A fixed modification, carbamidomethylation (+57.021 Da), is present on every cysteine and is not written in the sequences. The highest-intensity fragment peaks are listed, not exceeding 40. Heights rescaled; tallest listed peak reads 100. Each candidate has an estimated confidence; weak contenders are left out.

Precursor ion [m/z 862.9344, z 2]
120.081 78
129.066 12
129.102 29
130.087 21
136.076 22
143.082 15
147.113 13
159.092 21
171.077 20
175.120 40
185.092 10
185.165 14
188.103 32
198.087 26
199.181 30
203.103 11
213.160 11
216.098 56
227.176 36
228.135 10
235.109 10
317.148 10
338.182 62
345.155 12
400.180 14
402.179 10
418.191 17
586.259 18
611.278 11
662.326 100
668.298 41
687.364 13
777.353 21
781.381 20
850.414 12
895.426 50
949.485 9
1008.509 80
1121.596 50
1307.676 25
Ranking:
1. TTNTWILNLGGTDYR (high, 99%)
Molecular formula: C76H117N21O25; Calculated mass: 1723.8529 Da; Precursor error: +0.8 ppm; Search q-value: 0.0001; Source protein: Fas apoptotic inhibitory molecule 1 (LOC100231025, A0A674HA11); Organism: Taeniopygia guttata; Precursor neutral mass: 1723.854 Da; Stretches of unproven order: G11-D13
Ions assigned: 175.120: y1, 338.182: y2, 611.278: y5, 668.298: y6, 781.381: y7, 895.426: y8, 1008.509: y9, 1121.596: y10, 1307.676: y11, 203.103: b2, 317.148: b3, 418.191: b4, 185.092: b2-H2O, 400.180: b4-H2O, 586.259: b5-H2O, 188.103: internal TN-CO, 198.087: internal TN-H2O, 199.181: internal IL-CO, 216.098: internal TN, 227.176: internal IL, 228.135: internal LN, 402.179: internal NTW, 136.076: imm Y, 159.092: imm W

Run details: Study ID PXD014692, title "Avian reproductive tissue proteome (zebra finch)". Source organism: Taeniopygia guttata. Gonads dounced in RIPA buffer, 150 µg protein run on NuPAGE gel, 4 molecular-weight fractions per sample, in-gel trypsin digestion, StageTip desalting; EASY-nLC 1200 C18 215-min gradient, Q Exactive HF Top20 DDA, MaxQuant LFQ. Sample details: run type: fraction series; extract: RIPA buffer protein extract, SDS-PAGE in-gel tryptic digest. Proteins were digested with trypsin. Fragmentation was done with HCD.